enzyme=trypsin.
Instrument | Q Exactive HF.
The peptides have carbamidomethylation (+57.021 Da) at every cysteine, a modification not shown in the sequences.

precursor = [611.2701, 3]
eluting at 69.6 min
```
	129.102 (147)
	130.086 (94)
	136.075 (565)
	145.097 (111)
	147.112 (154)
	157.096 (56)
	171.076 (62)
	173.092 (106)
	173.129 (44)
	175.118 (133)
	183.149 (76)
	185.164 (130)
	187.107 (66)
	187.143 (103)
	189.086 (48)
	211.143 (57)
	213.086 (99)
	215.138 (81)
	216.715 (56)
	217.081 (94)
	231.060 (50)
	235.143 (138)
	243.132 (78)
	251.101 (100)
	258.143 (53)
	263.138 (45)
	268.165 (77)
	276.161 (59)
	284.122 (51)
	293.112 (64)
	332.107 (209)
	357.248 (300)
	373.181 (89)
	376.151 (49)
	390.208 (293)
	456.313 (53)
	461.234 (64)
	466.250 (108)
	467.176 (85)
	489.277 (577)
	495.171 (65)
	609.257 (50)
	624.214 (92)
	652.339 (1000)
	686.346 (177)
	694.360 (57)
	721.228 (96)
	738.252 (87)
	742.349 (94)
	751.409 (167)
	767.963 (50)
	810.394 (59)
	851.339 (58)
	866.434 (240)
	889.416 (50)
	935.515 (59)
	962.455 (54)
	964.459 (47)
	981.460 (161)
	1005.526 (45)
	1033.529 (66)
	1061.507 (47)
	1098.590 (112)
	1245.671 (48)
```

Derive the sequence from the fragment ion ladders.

The neutral mass calculated from the precursor m/z 611.2701 and charge 3+ is 1830.788 Da.

Series: y; read from: C-terminus; start: water plus a proton (19.018):
y1 175.118: +156.100 = R
y3 390.208: +215.090 = possibly N + T, or Q + S (order not shown)
y4 489.277: +99.069 = V
y5 652.339: +163.062 = Y
y6 751.409: +99.070 = V
y7 866.434: +115.025 = D
y8 981.460: +115.026 = D
Spacing between the final y ion and MH+: 850.34 = an unresolved gap

Stepping through the b ions from the N-terminus, beginning from a proton (1.007):
b2 217.081: +216.074 = possibly D + T, or E + S (order not shown)
b3 332.107: +115.026 = D
b4 495.171: +163.064 = Y
b5 624.214: +129.043 = E
b6 738.252: +114.038 = N
b7 851.339: +113.087 = L/I

Together the steps give {216.074}DYENLDDVYV{215.090}R, with each open stretch written as its mass. Read L as L or I.

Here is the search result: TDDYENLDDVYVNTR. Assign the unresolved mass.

216.074 = TD (calculated 216.075)
215.090 = NT (calculated 215.091)
Calculated mass 1830.791 Da; observed 1830.788 Da.

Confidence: almost certain
Peak annotations:
175.118: y(1)
390.208: y(3)
489.277: y(4)
652.339: y(5)
751.409: y(6)
866.434: y(7)
981.460: y(8)
217.081: b(2)
332.107: b(3)
495.171: b(4)
624.214: b(5)
738.252: b(6)
851.339: b(7)
373.181: y(3)-NH3
721.228: b(6)-NH3
189.086: a(2)
467.176: a(4)
231.060: int DD
235.143: int VY-CO
263.138: int VY
293.112: int YE
136.075: imm. Y